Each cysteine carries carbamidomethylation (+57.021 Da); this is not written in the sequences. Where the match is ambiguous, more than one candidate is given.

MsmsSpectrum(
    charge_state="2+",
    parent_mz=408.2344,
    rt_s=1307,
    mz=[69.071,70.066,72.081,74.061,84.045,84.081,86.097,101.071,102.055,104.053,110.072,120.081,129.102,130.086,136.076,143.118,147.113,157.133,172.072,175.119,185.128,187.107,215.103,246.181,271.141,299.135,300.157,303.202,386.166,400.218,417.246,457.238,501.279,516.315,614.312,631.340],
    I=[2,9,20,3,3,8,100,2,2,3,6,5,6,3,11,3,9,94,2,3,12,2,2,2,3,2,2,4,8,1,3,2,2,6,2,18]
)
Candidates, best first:
#1 AIDVNGVK	high
PTMs: none | Formula: C35H62N10O12 | Theoretical neutral mass: 814.4549 Da | Precursor error: -0.8 ppm | Matched intensity: 84% | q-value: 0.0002 | Protein: Alanine--tRNA ligase (alaS, Q8X3W8) | Location: 765-772 | Taxon: Escherichia coli | Precursor neutral mass: 814.454 Da
Fragment assignments: 147.113 (y(1) +K), 246.181 (y(2) +V), 303.202 (y(3) +G), 417.246 (y(4) +N), 516.315 (y(5) +V), 631.340 (y(6) +D), 185.128 (b(2) +AI), 300.157 (b(3) +D), 129.102 (y(1)-H2O), 130.086 (y(1)-NH3), 400.218 (y(4)-NH3), 614.312 (y(6)-NH3), 157.133 (a(2)), 172.072 (internal-NG), 187.107 (internal-DV-CO), 215.103 (internal-DV), 271.141 (internal-VNG), 386.166 (internal-DVNG), 72.081 (imm(V)), 84.081 (imm(K-NH3)), 86.097 (imm(L/I))

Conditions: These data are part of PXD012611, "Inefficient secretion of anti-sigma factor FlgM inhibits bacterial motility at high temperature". The sample was prepared from Escherichia coli. The study compares the proteome and transcriptome of Escherichia coli grown at 37°C and at febrile 42°C to explain why motility drops at high temperature. Proteomes were measured by data-independent acquisition, with a project-specific spectral library built from a pooled peptide sample split into high-pH fractions. Conditions of this sample: run type: fraction series; material: cells; pool: peptides of all growth temperatures (37°C and 42°C); extract: high pH reversed-phase peptide fraction. Digestion was done with trypsin. The peptides were measured on Q Exactive.